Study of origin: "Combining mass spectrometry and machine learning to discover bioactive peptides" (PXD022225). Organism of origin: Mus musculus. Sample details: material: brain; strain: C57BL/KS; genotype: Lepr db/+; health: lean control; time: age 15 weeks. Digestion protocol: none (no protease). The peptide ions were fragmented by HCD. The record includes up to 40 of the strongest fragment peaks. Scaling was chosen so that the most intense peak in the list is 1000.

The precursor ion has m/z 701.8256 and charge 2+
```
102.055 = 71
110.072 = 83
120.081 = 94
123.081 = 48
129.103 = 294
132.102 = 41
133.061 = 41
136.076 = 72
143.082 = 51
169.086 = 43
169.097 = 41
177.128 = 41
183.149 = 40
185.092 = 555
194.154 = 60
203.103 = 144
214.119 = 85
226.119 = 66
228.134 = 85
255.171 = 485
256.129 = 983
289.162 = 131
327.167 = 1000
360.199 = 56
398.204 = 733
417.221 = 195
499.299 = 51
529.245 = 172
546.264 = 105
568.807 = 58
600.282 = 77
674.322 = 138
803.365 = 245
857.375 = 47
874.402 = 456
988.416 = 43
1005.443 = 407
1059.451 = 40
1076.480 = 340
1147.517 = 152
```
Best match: [Acetyl]-AAAAAMAEQEGARN (confidence 0.99)
Modified residues: acetylation on the N-terminus
Formula: C55H91N19O22S
Precursor mass error: +4.3 ppm
Share of listed intensity explained: 78%
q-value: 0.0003
From protein: Golgi to ER traffic protein 4 homolog (Get4, Q9D1H7)
Order not fixed by the main ion series: A1-A2
Fragment annotation: immonium E = 102.055 | y1 = 133.061 | internal AA = 143.082 | b2 = 185.092 | internal AAA = 214.119 | a3 = 228.134 | b3 = 256.129 | y2 = 289.162 | b4 = 327.167 | y3 = 360.199 | b5 = 398.204 | y4 = 417.221 | b6 = 529.245 | y5 = 546.264 | b7 = 600.282 | y6 = 674.322 | y7 = 803.365 | y8 = 874.402 | y9-NH3 = 988.416 | y9 = 1005.443 | y10-NH3 = 1059.451 | y10 = 1076.480 | y11 = 1147.517